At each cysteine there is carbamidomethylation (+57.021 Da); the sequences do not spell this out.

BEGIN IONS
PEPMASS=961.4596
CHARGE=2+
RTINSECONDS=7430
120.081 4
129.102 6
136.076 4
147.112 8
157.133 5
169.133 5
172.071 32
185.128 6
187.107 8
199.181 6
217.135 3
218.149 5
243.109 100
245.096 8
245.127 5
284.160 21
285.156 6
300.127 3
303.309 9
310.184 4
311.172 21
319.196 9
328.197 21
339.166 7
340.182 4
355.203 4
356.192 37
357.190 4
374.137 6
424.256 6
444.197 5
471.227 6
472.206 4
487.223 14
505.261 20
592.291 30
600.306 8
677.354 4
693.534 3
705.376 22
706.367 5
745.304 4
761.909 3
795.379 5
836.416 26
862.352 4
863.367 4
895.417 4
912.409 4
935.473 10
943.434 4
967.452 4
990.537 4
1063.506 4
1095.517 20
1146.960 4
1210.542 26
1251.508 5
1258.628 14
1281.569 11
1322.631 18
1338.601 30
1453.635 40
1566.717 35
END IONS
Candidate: GNAILDGADCVMLSGETAK, probability 99%
Modified residues: only the fixed ones | Chemical formula: C78H132N22O30S2 | Cleavages seen: 15 of 18 | Protein match: Pyruvate kinase (CDC19, P46614) | Location: 323-341 | Taxon: Candida albicans | Precursor neutral mass: 1920.905 Da
Fragment matches: 147.112 [y1], 218.149 [y2], 319.196 [y3], 505.261 [y5], 592.291 [y6], 705.376 [y7], 836.416 [y8], 1095.517 [y10], 1210.542 [y11], 1281.569 [y12], 1338.601 [y13], 1453.635 [y14], 1566.717 [y15], 172.071 [b2], 243.109 [b3], 356.192 [b4], 129.102 [y1-H2O], 339.166 [b4-NH3], 328.197 [a4], 157.133 [int(AI-CO)], 185.128 [int(AI)]

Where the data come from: Protease used: trypsin. MS/MS fragmentation: HCD.